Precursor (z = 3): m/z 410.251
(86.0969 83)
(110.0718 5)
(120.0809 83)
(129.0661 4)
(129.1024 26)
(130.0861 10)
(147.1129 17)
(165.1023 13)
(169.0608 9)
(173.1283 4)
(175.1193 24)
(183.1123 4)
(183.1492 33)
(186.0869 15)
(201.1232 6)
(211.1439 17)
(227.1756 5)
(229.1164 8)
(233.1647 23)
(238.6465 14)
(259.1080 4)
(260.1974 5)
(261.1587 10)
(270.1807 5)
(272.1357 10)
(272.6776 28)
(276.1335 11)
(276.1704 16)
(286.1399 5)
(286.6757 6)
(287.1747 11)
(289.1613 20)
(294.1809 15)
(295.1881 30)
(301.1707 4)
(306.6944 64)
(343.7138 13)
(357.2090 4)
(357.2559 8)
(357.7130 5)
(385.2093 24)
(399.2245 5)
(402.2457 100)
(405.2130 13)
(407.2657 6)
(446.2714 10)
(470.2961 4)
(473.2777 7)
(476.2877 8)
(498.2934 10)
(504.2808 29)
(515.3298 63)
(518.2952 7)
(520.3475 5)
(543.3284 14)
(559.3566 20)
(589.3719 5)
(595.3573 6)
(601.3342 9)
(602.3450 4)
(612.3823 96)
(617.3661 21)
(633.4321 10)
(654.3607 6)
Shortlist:
1) FKEVLPLLNR | near certain
Formula: C58H97N15O14
Bond coverage: 8 of 9
Protein match: 10 kDa heat shock protein, mitochondrial (PSYICH_LOCUS2647, A0A9P0CJL6)
Order not shown by the fragments: F1-K2
Marked peaks:
(86.0969 83) L/I immonium
(110.0718 5) none
(120.0809 83) F immonium
(129.0661 4) none
(129.1024 26) none
(130.0861 10) none
(147.1129 17) none
(165.1023 13) none
(169.0608 9) none
(173.1283 4) none
(175.1193 24) y1
(183.1123 4) none
(183.1492 33) int. LP-CO
(186.0869 15) none
(201.1232 6) int. EV-CO
(211.1439 17) int. LP
(227.1756 5) int. LL
(229.1164 8) int. EV
(233.1647 23) none
(238.6465 14) none
(259.1080 4) none
(260.1974 5) none
(261.1587 10) none
(270.1807 5) none
(272.1357 10) y2-NH3
(272.6776 28) none
(276.1335 11) none
(276.1704 16) b2
(286.1399 5) none
(286.6757 6) none
(287.1747 11) none
(289.1613 20) y2
(294.1809 15) none
(295.1881 30) none
(301.1707 4) none
(306.6944 64) y5(2+)
(343.7138 13) none
(357.2090 4) none
(357.2559 8) none
(357.7130 5) b6(2+)
(385.2093 24) none
(399.2245 5) none
(402.2457 100) y3
(405.2130 13) b3
(407.2657 6) none
(446.2714 10) none
(470.2961 4) int. KEVL
(473.2777 7) none
(476.2877 8) a4
(498.2934 10) none
(504.2808 29) b4
(515.3298 63) y4
(518.2952 7) none
(520.3475 5) none
(543.3284 14) none
(559.3566 20) none
(589.3719 5) a5
(595.3573 6) y5-NH3
(601.3342 9) none
(602.3450 4) none
(612.3823 96) y5
(617.3661 21) b5
(633.4321 10) none
(654.3607 6) none

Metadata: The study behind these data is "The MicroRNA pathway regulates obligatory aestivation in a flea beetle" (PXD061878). Sample species: Psylliodes chrysocephalus. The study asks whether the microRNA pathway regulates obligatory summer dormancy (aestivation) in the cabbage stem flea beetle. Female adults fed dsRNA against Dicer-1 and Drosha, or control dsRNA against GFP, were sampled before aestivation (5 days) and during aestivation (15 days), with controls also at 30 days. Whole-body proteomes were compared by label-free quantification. Recorded for this sample: material: whole body, adult females (pool of 4). Digest: trypsin. The measurements used Q Exactive as the mass spectrometer and HCD for fragmentation.